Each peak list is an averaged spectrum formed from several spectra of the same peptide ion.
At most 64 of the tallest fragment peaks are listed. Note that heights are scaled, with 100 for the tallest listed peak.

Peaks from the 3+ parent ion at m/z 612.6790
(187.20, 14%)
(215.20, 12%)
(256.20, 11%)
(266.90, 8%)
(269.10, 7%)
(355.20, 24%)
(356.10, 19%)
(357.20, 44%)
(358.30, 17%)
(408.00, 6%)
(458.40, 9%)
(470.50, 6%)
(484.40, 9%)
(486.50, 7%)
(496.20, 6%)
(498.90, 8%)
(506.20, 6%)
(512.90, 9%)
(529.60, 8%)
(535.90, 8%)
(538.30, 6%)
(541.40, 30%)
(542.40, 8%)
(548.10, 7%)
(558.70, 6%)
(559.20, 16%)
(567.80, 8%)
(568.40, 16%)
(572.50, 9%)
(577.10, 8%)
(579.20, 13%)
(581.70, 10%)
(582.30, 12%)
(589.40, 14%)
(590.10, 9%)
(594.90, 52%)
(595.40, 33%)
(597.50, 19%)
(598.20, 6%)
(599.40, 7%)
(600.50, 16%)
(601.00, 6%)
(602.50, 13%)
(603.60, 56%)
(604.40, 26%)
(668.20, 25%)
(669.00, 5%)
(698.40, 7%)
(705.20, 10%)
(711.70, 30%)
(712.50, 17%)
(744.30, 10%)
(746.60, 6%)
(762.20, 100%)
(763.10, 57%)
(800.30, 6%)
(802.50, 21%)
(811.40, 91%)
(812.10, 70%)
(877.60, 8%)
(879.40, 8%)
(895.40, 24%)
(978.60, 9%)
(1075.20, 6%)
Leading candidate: TLVTSIPTKPHQASVEK
Chance of being right: 90%
Molecular formula: C81H138N22O26 | Monoisotopic mass: 1835.0153 Da | Explained intensity: 38% | Order taken from the database: T1-L2, I6-K9, P10-K17
Fragment ions: 187.20 is a2, 215.20 is b2, 357.20 is y3-H2O or b7++, 484.40 is b5-H2O, 541.40 is y15+++, 579.20 is y16+++ or b11-H2O++, 597.50 is b6-H2O, 602.50 is y11-H2O++, 668.20 is y12++, 711.70 is y13++, 762.20 is y14++, 802.50 is y15-H2O++, 811.40 is y15++, 895.40 is y8

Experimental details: Material from Schizosaccharomyces pombe was analysed. Frag. method: CID. MS2 resolution: low (0.5 m/z tolerance).